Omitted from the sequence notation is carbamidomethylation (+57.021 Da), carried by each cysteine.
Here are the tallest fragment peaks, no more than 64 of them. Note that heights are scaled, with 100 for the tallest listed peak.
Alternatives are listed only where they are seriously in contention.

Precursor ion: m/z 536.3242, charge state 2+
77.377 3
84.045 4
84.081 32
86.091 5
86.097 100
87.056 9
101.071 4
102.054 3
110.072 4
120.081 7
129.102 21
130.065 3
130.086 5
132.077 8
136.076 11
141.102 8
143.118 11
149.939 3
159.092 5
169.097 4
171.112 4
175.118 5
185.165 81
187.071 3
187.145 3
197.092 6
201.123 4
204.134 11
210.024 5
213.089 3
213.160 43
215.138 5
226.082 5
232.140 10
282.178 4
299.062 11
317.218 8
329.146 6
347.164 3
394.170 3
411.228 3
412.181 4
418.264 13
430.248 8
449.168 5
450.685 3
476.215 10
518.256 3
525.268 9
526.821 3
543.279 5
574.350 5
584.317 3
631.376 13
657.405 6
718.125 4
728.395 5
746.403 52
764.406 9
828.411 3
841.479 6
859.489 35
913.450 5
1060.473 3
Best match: unknown
Observed mass: 1070.634 Da

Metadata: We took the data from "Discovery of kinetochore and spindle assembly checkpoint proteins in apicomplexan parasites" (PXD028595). The sample derives from Plasmodium berghei anka. On-bead reduction (DTE), alkylation (iodoacetamide) and overnight trypsin digestion in urea/ammonium bicarbonate, C18 desalting; nanoLC (Easy nLC 1000, 25 cm C18, 90 min) on Q Exactive HF, data-dependent HCD top 20. Conditions of this sample: strain: ANKA; extract: immunoprecipitation (on-bead digest). The data come from Q Exactive HF.